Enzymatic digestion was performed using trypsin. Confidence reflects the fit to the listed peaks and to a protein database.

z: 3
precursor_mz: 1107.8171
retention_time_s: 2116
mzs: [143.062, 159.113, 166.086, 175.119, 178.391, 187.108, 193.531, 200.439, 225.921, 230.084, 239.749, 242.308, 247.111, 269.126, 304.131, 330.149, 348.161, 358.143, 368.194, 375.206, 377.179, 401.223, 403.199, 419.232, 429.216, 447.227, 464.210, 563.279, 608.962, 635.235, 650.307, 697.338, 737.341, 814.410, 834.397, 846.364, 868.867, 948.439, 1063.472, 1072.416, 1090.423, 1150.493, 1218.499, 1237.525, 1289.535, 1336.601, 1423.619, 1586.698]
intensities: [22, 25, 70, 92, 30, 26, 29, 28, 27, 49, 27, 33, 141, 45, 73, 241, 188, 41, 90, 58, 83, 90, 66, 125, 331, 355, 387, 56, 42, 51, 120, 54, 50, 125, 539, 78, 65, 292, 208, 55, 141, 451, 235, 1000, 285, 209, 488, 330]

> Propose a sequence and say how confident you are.
VM(ox)TVPGNVSEFDEDQAYSVSSDNPSSVSSDR [0.99]

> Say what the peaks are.
1237.525 [y12], 834.397 [y8], 1423.619 [y14], 1150.493 [y11], 464.210 [y4], 447.227 [b4], 429.216 [b4-H2O], 1586.698 [y15], 948.439 [y9], 330.149 [b3-H2O], 1336.601 [y13], 1063.472 [y10], 348.161 [b3], 247.111 [b2], 814.410 [b8], 419.232 [a4], 650.307 [y6], 175.119 [y1], 368.194 [internal-VPGN], 377.179 [y3], 563.279 [y5], 697.338 [b7-H2O], 737.341 [y7], 269.126 [internal-PGN], 187.108 [internal-VS], 159.113 [internal-VS-CO]

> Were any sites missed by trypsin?
Zero missed sites.

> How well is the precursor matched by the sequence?
Expected m/z 1107.8160; deviation +1.0 ppm.

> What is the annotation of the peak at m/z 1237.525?
m/z 1237.525 represents y12, namely the last 12 residues (SSDNPSSVSSDR), charge 1+.